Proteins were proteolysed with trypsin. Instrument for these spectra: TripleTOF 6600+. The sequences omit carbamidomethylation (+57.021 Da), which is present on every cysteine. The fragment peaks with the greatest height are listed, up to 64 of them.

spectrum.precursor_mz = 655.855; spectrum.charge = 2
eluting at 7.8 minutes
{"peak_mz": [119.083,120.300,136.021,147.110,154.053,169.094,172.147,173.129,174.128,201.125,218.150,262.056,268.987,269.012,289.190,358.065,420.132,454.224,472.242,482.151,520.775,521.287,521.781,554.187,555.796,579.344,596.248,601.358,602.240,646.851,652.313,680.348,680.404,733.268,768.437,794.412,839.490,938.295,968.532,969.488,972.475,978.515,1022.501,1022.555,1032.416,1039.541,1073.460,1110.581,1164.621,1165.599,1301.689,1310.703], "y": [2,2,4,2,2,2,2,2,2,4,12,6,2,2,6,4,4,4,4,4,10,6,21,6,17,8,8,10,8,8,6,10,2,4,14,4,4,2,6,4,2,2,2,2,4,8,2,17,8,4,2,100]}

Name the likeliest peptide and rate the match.
TVAAEAHTAAVAAK 0.99

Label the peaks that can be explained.
1310.703 is p, 555.796 is y12^2, 1110.581 is y12, 768.437 is y8, 218.150 is y2, 680.348 is b7, 646.851 is p-18^2, 1039.541 is y11, 1164.621 is b13, 289.190 is y3, 968.532 is y10, 201.125 is b2, 454.224 is b5-18, 472.242 is b5, 839.490 is y9, 147.110 is y1, 173.129 is a2

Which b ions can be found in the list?
b2, b5, b7 and b13.

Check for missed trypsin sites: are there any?
No missed sites.

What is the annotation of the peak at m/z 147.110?
Peak at m/z 147.110, assigned y1: the last residue (K), charge 1+.